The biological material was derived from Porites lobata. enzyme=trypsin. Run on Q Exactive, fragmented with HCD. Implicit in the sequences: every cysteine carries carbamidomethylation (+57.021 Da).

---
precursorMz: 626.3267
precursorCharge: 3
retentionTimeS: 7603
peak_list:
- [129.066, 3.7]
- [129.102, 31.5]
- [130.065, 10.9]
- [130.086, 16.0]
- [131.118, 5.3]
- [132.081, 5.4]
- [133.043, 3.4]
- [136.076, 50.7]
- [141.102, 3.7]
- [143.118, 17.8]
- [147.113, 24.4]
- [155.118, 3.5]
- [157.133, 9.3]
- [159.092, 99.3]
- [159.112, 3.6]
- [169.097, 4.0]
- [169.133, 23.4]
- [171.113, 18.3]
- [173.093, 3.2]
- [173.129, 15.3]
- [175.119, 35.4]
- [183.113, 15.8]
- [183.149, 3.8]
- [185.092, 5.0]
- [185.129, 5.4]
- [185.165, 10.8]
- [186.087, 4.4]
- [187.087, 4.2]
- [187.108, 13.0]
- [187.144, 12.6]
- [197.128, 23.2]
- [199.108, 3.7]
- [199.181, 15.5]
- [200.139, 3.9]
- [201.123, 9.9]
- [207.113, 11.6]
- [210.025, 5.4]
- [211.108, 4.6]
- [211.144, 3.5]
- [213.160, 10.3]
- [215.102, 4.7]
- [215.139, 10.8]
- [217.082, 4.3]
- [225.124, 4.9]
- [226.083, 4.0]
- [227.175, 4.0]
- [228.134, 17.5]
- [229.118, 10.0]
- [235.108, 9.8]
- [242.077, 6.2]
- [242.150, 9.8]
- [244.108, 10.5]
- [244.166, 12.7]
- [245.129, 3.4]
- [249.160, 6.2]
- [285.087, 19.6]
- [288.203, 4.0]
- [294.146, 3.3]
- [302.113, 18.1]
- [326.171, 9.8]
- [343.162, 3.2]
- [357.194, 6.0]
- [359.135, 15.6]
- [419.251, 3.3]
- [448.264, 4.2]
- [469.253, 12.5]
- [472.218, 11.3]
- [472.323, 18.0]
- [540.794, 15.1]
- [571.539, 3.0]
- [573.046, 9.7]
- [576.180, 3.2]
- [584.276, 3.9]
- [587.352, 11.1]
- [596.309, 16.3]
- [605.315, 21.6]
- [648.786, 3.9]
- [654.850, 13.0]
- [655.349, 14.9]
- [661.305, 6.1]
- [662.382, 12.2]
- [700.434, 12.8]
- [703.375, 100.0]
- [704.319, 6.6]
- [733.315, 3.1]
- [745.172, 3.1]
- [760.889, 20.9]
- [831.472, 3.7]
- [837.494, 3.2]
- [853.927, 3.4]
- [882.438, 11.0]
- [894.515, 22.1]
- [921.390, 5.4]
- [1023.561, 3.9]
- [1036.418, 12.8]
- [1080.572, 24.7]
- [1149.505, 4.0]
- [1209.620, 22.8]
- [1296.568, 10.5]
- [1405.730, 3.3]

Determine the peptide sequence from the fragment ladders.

Precursor (3+) at m/z 626.3267: neutral mass 1875.958 Da.

Stepping through the y ions from the C-terminus, beginning from water plus a proton (19.018):
y1 175.119: +156.101 = R
y2 288.203: +113.084 = L/I
y4 472.323: +184.120 = tentatively A + L/I, order unknown
y5 587.352: +115.029 = D
y6 700.434: +113.082 = L/I
y7 837.494: +137.060 = H
y8 894.515: +57.021 = G
y9 1023.561: +129.046 = E
y10 1080.572: +57.011 = G
y11 1209.620: +129.048 = E
MH+ exceeds the last y ion by 667.35, corresponding to a gap, left open

With a proton (1.007) as the starting point, the b ladder from the N-terminus reads:
b2 171.113: +170.106 = tentatively A + V, or G + L/I, order unknown
b3 357.194: +186.081 = W
b4 472.218: +115.024 = D

Between the cleavages of b 472.218 and y 1209.620, by the precursor mass: 196.13 = tentatively P + V, order unknown

Together the steps give {170.106}WD{196.13}EGEGHLD{184.120}LR, with each open stretch written as its mass. Any L could be I.

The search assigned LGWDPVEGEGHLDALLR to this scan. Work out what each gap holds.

Gap 170.106 -> LG (170.106)
Gap 196.13 -> PV (196.121)
Gap 184.120 -> AL (184.121)
The whole peptide comes to 1875.948 Da, against 1875.958 measured.

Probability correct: 99%
What each peak is: 143.118 = a2, 157.133 = int(AL-CO), 159.092 = imm(W), 169.133 = int(PV-CO), 171.113 = b2, 175.119 = y1, 185.129 = int(AL), 197.128 = int(PV), 199.181 = int(LL-CO), 201.123 = int(VE-CO), 211.108 = int(VE-H2O), 227.175 = int(LL), 229.118 = int(VE), 244.108 = int(GW), 288.203 = y2, 302.113 = int(WD), 326.171 = int(PVE), 357.194 = b3, 359.135 = int(GWD), 419.251 = y7(2+), 472.218 = b4, 472.323 = y4, 540.794 = y10(2+), 587.352 = y5, 596.309 = y11-H2O(2+), 605.315 = y11(2+), 654.850 = y12(2+), 655.349 = y12(2+) M+1, 700.434 = y6, 703.375 = y13(2+), 760.889 = y14(2+), 837.494 = y7, 853.927 = y15(2+), 882.438 = y16(2+), 894.515 = y8, 1023.561 = y9, 1080.572 = y10, 1209.620 = y11